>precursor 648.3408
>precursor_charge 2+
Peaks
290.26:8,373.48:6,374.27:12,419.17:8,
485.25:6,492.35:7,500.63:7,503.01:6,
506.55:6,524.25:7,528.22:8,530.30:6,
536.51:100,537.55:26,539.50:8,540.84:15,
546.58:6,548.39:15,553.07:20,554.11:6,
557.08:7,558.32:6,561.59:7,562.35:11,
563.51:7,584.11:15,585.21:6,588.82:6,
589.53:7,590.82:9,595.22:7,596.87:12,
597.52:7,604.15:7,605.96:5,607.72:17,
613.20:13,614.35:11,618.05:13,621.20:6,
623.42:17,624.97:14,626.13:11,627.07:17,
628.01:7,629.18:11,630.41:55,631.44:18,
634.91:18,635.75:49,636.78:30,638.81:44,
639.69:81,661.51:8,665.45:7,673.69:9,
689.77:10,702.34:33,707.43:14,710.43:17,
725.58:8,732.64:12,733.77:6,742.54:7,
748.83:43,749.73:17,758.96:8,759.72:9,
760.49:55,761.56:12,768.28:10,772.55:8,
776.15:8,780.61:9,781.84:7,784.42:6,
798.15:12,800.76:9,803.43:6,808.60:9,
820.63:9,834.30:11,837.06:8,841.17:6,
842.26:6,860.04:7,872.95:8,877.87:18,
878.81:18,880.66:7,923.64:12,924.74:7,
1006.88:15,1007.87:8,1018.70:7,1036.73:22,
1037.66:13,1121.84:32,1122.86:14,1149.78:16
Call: SSDEELVYILK (99%)
Molecular formula: C58H94N12O21
Calculated mass: 1294.6656 Da
Precursor error: +1.1 ppm
Explained intensity: 42%
Cleavages seen: 9 of 10
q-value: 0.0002
Measured neutral mass: 1294.667 Da
Matched peaks: 373.48: y3 | 536.51: y4 | 635.75: y5 | 748.83: y6 | 877.87: y7 | 1006.88: y8 | 1121.84: y9 | 561.59: y9++ | 290.26: b3 | 548.39: b5 | 661.51: b6 | 760.49: b7 | 923.64: b8 | 1036.73: b9 | 1149.78: b10 | 530.30: b5-H2O | 742.54: b7-H2O | 1018.70: b9-H2O | 639.69: precursor-H2O++ | 537.55: y4 M+1 | 749.73: y6 M+1 | 761.56: b7 M+1 | 924.74: b8 M+1 | 1007.87: y8 M+1 | 1037.66: b9 M+1 | 1122.86: y9 M+1

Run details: The biological material was derived from Selaginella moellendorffii. Sample details: run type: fraction series; material: green tissue; extract: native protein extract, size exclusion chromatography; fraction: SEC fraction 03. Peptides were produced with trypsin as the protease. Measurements were performed with Orbitrap Fusion Lumos as the instrument. Low-resolution MS/MS; allow 0.5 m/z on fragment masses.